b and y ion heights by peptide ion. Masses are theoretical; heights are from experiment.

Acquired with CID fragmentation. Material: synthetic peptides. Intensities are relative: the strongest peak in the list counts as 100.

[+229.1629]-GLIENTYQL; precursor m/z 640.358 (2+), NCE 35
260.160	32.0 y2+
400.276	5.0 b2+
423.224	10.0 y3+
513.360	23.0 b3+
524.271	7.0 y4+
756.445	17.0 b5+
767.357	6.0 y6+
857.493	74.0 b6+
880.441	1.0 y7+
993.525	3.0 y8+
1020.556	100.0 b7+
1148.615	6.0 b8+

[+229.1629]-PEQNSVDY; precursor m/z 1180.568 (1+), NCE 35
456.266	29.0 b2+
584.324	21.0 b3+
698.367	26.0 b4+
785.399	40.0 b5+
854.353	3.0 y7+
884.468	31.0 b6+
999.494	100.0 b7+

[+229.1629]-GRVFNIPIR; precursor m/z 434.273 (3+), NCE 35
175.119	20.7 y1+
193.132	2.2 y3++
222.150	5.4 b2++
249.674	1.1 y4++
271.684	6.5 b3++
287.192	1.1 b1+
288.203	2.2 y2+
345.218	2.2 b4++
385.256	33.7 y3+
402.240	100.0 b5++
443.293	6.5 b2+
458.782	29.3 b6++
498.340	8.7 y4+
507.814	47.8 y8++
563.850	47.8 b8++
612.383	6.5 y5+
759.451	2.2 y6+
858.520	2.2 y7+
916.557	2.2 b6+

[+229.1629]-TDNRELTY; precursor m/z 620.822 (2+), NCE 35
182.081	2.0 y1+
283.129	6.0 y2+
331.218	4.0 b1+
341.182	2.0 y5++
358.698	7.0 b4++
423.219	16.0 b5++
446.245	100.0 b2+
455.717	2.0 y7++
479.761	16.0 b6++
525.255	2.0 y4+
530.285	40.0 b7++
560.288	4.0 b3+
681.357	2.0 y5+
716.389	2.0 b4+
795.400	79.0 y6+
910.427	3.0 y7+
958.516	2.0 b6+
1059.563	1.0 b7+

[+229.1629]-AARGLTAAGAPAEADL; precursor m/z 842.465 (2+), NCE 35
499.801	2.0 b9++
528.346	2.0 b3+
535.319	9.0 b10++
583.846	3.0 b11++
615.298	16.0 y6+
619.364	10.0 b12++
683.886	44.0 b13++
686.336	2.0 y7+
698.451	2.0 b5+
719.404	16.0 b14++
776.918	100.0 b15++
799.499	2.0 b6+
814.394	2.0 y9+
870.536	4.0 b7+
941.573	7.0 b8+
998.594	5.0 b9+
1069.632	37.0 b10+
1237.721	2.0 b12+
1366.764	1.0 b13+

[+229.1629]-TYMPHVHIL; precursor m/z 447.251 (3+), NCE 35
245.186	4.0 y2+
358.216	7.0 y6++
382.245	1.0 y3+
430.220	7.0 b5++
479.755	7.0 b6++
481.313	3.0 y4+
494.281	8.0 b2+
548.284	100.0 b7++
604.826	33.0 b8++
618.372	2.0 y5+
625.322	8.0 b3+
715.425	5.0 y6+
958.502	4.0 b6+

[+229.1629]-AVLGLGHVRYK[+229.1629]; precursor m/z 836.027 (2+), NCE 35
301.207	38.0 b1+
376.276	28.0 y1+
400.276	65.0 b2+
439.276	3.0 b7++
466.287	2.0 y5++
494.798	2.0 y6++
513.360	45.0 b3+
539.339	36.0 y2+
551.340	4.0 y7++
566.861	19.0 b9++
570.381	63.0 b4+
579.851	10.0 y8++
636.393	13.0 y9++
648.393	9.0 b10++
683.465	46.0 b5+
685.927	27.0 y10++
695.440	25.0 y3+
740.487	43.0 b6+
794.509	29.0 y4+
877.546	27.0 b7+
931.568	27.0 y5+
976.614	18.0 b8+
988.589	76.0 y6+
1101.673	27.0 y7+
1132.715	17.0 b9+
1158.694	100.0 y8+
1271.779	73.0 y9+
1295.779	14.0 b10+
1370.847	39.0 y10+

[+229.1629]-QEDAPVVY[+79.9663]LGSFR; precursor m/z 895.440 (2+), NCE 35
322.187	1.0 y2+
358.229	9.0 b1+
409.219	2.0 y3+
466.241	4.0 y4+
487.271	12.0 b2+
559.276	1.0 y9++
579.325	8.0 y5+
602.298	100.0 b3+
652.308	2.0 y11++
673.335	24.0 b4+
716.829	5.0 y12++
770.388	4.0 b5+
822.355	18.0 y6+
869.457	18.0 b6+
921.423	7.0 y7+
968.525	14.0 b7+
1020.491	6.0 y8+
1117.544	35.0 y9+
1188.581	79.0 y10+
1211.555	5.0 b8+
1303.608	9.0 y11+
1324.639	7.0 b9+
1381.660	4.0 b10+
1432.651	5.0 y12+
1615.761	5.0 b12+